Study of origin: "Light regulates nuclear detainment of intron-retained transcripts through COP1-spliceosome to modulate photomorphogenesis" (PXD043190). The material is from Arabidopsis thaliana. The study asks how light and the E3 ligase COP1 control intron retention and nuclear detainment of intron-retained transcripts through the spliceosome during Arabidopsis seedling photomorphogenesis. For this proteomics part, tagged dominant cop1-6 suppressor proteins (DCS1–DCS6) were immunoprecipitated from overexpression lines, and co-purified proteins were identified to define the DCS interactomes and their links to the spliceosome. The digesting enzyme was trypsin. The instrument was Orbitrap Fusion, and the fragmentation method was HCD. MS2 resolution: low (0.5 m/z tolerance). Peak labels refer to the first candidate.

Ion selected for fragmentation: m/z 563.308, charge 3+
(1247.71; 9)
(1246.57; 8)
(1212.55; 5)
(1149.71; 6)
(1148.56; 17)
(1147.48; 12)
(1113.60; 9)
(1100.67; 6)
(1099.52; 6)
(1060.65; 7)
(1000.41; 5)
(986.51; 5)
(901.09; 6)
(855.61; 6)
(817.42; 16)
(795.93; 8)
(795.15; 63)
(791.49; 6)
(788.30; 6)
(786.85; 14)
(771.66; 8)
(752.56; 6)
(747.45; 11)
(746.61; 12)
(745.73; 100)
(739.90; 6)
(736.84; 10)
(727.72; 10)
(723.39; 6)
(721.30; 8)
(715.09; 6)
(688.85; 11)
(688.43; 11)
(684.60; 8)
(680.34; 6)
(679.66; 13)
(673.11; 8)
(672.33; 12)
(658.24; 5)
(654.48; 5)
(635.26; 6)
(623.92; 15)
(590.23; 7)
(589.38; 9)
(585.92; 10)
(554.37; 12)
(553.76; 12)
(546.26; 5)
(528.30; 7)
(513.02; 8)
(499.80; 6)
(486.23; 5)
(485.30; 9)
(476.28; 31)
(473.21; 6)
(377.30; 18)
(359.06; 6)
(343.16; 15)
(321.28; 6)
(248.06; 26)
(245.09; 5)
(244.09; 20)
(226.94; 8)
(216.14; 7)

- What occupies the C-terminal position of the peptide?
  Lysine, written K.

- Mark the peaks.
  248.06 y2 +TK, 377.30 y3 +E, 476.28 y4 +V, 589.38 y5 +I, 817.42 y7 +DL, 473.21 y8^2+ +K, 1060.65 y9 +D, 1147.48 y10 +S, 1246.57 y11 +V, 623.92 y11^2+, 688.43 y12^2+ +E, 745.73 y13^2+ +N, 795.15 y14^2+ +V, 986.51 b9, 1099.52 b10 +L, 1212.55 b11 +I, 771.66 b14^2+ +VET, 359.06 y3-H2O

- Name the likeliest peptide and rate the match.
  VVNEVSDKDLIVETK
Estimated confidence: 99%
Alternatives: none

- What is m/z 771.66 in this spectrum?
  mz=771.66; ion=b14^2+; description=the first 14 residues (VVNEVSDKDLIVET), charge 2+